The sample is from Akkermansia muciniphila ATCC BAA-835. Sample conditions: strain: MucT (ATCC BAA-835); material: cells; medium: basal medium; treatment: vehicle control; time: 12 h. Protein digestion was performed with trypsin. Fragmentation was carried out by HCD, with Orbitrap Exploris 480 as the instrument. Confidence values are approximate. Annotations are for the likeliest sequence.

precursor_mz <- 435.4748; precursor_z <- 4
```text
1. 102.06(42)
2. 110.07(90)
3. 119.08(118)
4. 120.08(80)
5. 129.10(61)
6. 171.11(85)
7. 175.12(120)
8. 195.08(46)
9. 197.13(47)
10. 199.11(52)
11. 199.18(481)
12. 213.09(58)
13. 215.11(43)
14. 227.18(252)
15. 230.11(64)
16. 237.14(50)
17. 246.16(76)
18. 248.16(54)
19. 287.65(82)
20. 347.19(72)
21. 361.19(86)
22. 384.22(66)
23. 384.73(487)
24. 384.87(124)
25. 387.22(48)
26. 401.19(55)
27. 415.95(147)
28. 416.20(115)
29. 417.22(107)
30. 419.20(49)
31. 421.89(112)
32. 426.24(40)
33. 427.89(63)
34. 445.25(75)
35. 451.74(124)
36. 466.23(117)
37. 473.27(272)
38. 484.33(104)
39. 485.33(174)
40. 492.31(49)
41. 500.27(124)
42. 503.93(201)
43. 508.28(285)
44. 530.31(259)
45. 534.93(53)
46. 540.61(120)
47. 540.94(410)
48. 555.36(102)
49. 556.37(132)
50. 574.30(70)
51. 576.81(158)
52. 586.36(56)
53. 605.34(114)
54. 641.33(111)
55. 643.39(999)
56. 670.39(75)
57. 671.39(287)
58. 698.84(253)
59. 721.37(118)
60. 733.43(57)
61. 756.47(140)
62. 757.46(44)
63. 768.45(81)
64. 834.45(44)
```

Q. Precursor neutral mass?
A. The neutral mass is 1737.870 Da, from (m/z − 1.00728) × 4.

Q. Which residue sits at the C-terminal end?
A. Arginine (R)

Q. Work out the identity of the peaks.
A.
102.06,immonium E
110.07,immonium H
175.12,y1
213.09,b2-NH3
230.11,b2
246.16,y2
384.87,y9³⁺
387.22,y6²⁺
419.20,b7²⁺
427.89,y10³⁺
451.74,y7²⁺
466.23,y11³⁺
503.93,y12³⁺
508.28,y8²⁺
576.81,y9²⁺
641.33,y10²⁺
698.84,y11²⁺

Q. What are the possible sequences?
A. TQLDEHLERLEEAR
Estimated confidence: firm
Other contenders: nothing close
Likely interfering peptide: IILLNQR [z=2] - b2 227.18, y3 417.22, y4 530.31, y5 643.39, y6 756.47